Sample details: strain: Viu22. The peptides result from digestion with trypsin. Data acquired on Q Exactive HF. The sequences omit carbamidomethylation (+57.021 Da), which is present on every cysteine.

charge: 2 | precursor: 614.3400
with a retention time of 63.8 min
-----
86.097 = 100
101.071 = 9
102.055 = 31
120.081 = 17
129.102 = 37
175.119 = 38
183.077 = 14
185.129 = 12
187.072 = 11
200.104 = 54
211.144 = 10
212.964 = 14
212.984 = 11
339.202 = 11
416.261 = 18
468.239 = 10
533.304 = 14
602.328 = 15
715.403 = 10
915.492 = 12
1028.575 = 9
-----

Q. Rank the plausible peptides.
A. AQLAELADAAVR
Assignment confidence: 99%

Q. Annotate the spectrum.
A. y1 at 175.119, y4 at 416.261, y6 at 602.328, y7 at 715.403, y9 at 915.492, y10 at 1028.575, b2 at 200.104, b2-NH3 at 183.077, internal LA at 185.129, internal AD at 187.072, immonium L/I at 86.097, immonium Q at 101.071, immonium E at 102.055